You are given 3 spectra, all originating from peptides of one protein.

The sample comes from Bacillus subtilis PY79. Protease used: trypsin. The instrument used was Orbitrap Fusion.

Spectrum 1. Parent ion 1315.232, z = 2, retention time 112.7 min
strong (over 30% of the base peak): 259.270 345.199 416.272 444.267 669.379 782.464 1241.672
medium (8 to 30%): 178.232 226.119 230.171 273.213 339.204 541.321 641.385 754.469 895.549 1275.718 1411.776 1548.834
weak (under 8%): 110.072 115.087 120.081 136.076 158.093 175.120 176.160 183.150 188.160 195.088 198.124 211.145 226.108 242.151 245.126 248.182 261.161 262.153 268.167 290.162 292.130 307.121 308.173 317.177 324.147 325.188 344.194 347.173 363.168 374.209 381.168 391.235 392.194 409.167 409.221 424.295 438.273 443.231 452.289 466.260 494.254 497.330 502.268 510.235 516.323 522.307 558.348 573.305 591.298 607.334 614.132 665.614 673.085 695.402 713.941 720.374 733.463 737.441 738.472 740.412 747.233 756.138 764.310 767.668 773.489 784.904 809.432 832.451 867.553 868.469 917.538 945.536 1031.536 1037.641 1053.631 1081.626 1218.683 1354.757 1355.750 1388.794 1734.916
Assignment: (tmt)-DVPQLIWHGLPLYQAFLFSR
Match confidence: probable
Next best: nothing close
Assignments: 110.07: immonium H, 120.08: immonium F, 136.08: immonium Y, 158.09: y1-NH3+, 175.12: y1+, 183.15: int LP-CO, 195.09: int HG, 198.12: int PQ-CO, 211.15: int LP, 226.12: int PQ, 230.17: cleaved tag, 242.15: int QL, 245.13: y2-NH3+, 261.16: int FL, 262.15: y2+, 268.17: int GLP, 292.13: int YQ, 308.17: int HGL, 324.15: int WH, 325.19: int VPQ, 339.20: int PQL, 345.20: b1+, 347.17: int QAF, 363.17: int YQA, 374.21: int PLY, 381.17: int WHG, 392.19: y3-NH3+, 409.22: y3+, 416.27: a2+, 438.27: int VPQL, 444.27: b2+, 452.29: int PQLI, 494.25: int IWHG, 502.27: int PLYQ, 510.24: int YQAF, 522.31: y4+, 541.32: b3+, 573.31: int PLYQA, 641.39: a4+, 669.38: b4+, 720.37: int PLYQAF, 740.41: y6+, 754.47: a5+, 782.46: b5+, 867.55: a6+, 868.47: y7+, 895.55: b6+, 945.54: b14++, 1031.54: y8+, 1053.63: a7+, 1081.63: b7+, 1218.68: b8+, 1241.67: y10+, 1275.72: b9+, 1354.76: y11+, 1388.79: b10+, 1411.78: y12+, 1548.83: y13+, 1734.92: y14+

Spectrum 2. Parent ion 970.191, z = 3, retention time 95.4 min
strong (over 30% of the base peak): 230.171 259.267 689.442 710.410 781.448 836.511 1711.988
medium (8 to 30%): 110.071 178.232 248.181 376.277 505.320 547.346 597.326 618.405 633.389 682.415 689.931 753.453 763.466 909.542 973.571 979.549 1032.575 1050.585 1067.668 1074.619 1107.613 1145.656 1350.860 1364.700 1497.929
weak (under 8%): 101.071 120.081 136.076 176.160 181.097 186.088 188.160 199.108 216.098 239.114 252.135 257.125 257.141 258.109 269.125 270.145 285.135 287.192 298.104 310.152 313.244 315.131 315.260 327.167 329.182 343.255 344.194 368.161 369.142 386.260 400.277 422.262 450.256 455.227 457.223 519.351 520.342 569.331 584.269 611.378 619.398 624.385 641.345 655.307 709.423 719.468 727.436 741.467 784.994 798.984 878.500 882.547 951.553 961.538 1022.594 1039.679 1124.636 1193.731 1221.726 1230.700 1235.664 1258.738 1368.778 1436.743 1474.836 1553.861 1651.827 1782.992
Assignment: (tmt)-LGFYAPTAGQEASQIATHFALEK(tmt)
Match confidence: confident
Next best: nothing close
Assignments: 101.07: immonium Q, 110.07: immonium H, 120.08: immonium F, 136.08: immonium Y, 181.10: int PT-H2O, 186.09: int GQ, 199.11: int PT, 216.10: int SQ, 230.17: cleaved tag, 239.11: int TH, 252.14: int APT-H2O, 257.13: int AGQ, 257.14: int HF-CO, 258.11: int QE, 270.15: int APT, 285.14: int HF, 310.15: int ATH, 315.13: int GQE, 315.26: a1+, 327.17: int PTAG, 329.18: int SQI, 343.26: b1+, 368.16: int GFY, 376.28: y1+, 400.28: b2+, 455.23: int PTAGQ, 457.22: int ATHF, 505.32: y2+, 519.35: a3+, 547.35: b3+, 584.27: int PTAGQE, 618.41: y3+, 682.42: a4+, 689.44: y4+, 710.41: b4+, 753.45: a5+, 781.45: b5+, 836.51: y5+, 878.50: b6+, 951.55: a7+, 961.54: b7-H2O+, 973.57: y6+, 979.55: b7+, 1022.59: a8+, 1032.58: b8-H2O+, 1050.59: b8+, 1074.62: y7+, 1107.61: b9+, 1145.66: y8+, 1235.66: b10+, 1258.74: y9+, 1364.70: b11+, 1368.78: y10-H2O+

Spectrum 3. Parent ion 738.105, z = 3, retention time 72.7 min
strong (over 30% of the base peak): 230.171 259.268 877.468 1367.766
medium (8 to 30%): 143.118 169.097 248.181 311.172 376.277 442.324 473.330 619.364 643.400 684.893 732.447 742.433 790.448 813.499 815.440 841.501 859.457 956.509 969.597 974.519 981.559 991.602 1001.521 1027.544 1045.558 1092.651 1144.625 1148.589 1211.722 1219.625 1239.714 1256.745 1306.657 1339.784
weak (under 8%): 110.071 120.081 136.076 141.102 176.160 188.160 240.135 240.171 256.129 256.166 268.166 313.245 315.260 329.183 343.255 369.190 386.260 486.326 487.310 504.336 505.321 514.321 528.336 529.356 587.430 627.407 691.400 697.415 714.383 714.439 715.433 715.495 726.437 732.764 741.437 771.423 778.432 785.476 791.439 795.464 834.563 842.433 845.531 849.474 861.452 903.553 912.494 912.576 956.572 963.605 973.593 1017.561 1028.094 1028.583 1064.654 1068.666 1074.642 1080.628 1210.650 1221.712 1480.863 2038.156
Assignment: (tmt)-K(tmt)QFETFQILNEK(tmt)
Match confidence: confident
Next best: nothing close
Assignments: 120.08: immonium F, 230.17: cleaved tag, 376.28: y1+, 487.31: y2-H2O+, 505.32: y2+, 587.43: b1+, 619.36: y3+, 714.44: y4-H2O+, 715.50: b2+, 732.45: y4+, 834.56: a3+, 845.53: y5+, 956.57: y6-NH3+, 963.61: a4+, 973.59: y6+, 991.60: b4+, 1064.65: a5+, 1074.64: b5-H2O+, 1092.65: b5+, 1211.72: a6+, 1221.71: y8+, 1239.71: b6+, 1339.78: a7+, 1367.77: b7+, 1480.86: b8+

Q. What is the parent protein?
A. Pyruvate dehydrogenase E1 component subunit alpha (pdhA, P21881).

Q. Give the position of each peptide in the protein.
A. KQFETFQILNEK (21-32), LGFYAPTAGQEASQIATHFALEK (75-97), DVPQLIWHGLPLYQAFLFSR (107-126).

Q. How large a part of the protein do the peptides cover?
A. They cover 15% of the protein, 55 of its 371 residues.